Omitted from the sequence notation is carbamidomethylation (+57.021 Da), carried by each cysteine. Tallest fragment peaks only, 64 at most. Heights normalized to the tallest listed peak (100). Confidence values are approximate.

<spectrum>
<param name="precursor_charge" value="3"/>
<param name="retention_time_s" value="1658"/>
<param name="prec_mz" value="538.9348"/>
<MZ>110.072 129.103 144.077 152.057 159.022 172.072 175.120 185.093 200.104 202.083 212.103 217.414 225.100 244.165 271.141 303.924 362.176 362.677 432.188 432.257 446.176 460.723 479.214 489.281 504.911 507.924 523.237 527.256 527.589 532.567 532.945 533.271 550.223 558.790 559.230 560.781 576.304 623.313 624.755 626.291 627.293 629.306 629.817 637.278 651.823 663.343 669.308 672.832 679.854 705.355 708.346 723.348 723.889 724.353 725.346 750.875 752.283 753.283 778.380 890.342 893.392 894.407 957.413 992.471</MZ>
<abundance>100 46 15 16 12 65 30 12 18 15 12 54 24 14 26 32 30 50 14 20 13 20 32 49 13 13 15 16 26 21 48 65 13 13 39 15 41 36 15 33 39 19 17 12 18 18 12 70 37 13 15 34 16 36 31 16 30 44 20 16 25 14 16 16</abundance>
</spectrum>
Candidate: NGVSHKVDDSSGSIGR
Probability correct: 99%
PTMs: none | Elemental formula: C64H107N23O26 | Monoisotopic mass: 1613.7758 Da | Intensity explained: 32% | Bond coverage: 13 of 15 | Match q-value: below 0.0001 | Protein: Glycine--tRNA ligase (Gars1, Q9CZD3) | Location: 631-646 | Protein's organism: Mus musculus | Precursor neutral mass: 1613.783 Da | Order not shown by the fragments: S13-G15
Assigned peaks:
110.07 immonium H
672.83 y13²⁺
172.07 b2
489.28 y5
576.30 y6
175.12 y1
271.14 b3
893.39 y9
778.38 y8
432.26 y4
629.31 y12²⁺
663.34 y7
992.47 y10
750.88 y15²⁺
560.78 y11²⁺
144.08 a2
705.36 b7-NH3
Probable co-eluting peptide: DRDYSDHPSGGSYR, 3+, precursor 537.90. Ions: b4 550.22, y6 626.29, y7 723.35, b6 752.28

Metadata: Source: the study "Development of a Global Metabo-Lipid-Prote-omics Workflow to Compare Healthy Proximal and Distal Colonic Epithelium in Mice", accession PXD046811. Organism(s): Mus musculus. Proteolytic enzyme: trypsin. Fragment spectra were generated by HCD and measured on Q Exactive HF-X.